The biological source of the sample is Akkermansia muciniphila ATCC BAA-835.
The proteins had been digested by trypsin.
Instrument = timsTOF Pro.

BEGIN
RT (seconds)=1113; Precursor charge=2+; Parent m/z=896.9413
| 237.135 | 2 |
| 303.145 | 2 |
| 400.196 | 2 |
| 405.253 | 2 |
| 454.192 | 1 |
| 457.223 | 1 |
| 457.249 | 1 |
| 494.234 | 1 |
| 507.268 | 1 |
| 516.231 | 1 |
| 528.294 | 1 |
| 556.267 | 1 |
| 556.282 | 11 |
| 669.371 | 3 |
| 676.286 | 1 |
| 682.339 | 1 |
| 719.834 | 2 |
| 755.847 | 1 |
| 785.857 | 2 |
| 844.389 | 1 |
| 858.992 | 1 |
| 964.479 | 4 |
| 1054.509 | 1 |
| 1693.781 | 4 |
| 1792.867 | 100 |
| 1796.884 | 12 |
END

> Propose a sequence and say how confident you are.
{"VHYGVIC[+57.0215]DASALNAFR": "secure"}

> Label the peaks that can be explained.
p = 1792.867 | b5 = 556.282 | y9 = 964.479 | y15 = 1693.781 | b6 = 669.371 | b2 = 237.135 | b3 = 400.196 | y4 = 507.268 | b4 = 457.223 | a5 = 528.294

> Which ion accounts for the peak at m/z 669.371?
m/z 669.371, ion b6, the first 6 residues (VHYGVI), charge 1+.